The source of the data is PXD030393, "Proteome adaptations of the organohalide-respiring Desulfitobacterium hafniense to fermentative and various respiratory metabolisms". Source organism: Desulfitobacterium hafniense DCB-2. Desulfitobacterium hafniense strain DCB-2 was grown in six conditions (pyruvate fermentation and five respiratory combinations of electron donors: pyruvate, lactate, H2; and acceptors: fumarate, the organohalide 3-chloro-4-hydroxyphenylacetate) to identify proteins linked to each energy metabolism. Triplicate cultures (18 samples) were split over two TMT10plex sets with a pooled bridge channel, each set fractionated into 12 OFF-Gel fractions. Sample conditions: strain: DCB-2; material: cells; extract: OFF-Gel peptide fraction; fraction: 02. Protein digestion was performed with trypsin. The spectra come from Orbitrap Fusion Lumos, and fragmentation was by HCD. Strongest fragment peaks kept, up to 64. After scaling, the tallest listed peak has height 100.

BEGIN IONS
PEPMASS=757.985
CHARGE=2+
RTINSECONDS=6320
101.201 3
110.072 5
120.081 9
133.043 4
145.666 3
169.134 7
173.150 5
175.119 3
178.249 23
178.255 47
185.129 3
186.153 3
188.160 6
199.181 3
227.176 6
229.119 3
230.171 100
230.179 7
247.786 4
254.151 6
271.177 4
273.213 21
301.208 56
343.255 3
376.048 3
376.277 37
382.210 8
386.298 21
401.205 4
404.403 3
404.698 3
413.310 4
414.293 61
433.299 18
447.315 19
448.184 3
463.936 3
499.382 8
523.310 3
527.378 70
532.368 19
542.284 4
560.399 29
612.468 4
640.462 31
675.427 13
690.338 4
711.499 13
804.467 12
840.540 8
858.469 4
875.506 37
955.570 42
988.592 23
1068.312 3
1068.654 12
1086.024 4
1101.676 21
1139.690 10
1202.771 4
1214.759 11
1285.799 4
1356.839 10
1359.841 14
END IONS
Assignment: [+229.1629]-AILIAEDLAK[+229.1629] (prob. 99%)
Elemental formula: C64[13C]8H125N13[15N]2O19 | Source protein: Cobalt transport protein (Dhaf_3887, B8FSB5) | Neutral mass: 1513.955 Da | Residues the ladder does not order: none
Marked peaks: {"internal-IA": 185.129, "internal-IL-CO": 199.181, "internal-IL": 227.176, "internal-DL": 229.119, "tag ion": 230.171, "a1": 273.213, "b1": 301.208, "y1": 376.277, "a2": 386.298, "b2": 414.293, "y2": 447.315, "a3": 499.382, "b3": 527.378, "y3": 560.399, "a4": 612.468, "b4": 640.462, "y4": 675.427, "b5": 711.499, "y5": 804.467, "b6": 840.540, "y6": 875.506, "b7": 955.570, "y7": 988.592, "b8": 1068.654, "y8": 1101.676, "b9": 1139.690, "y9": 1214.759}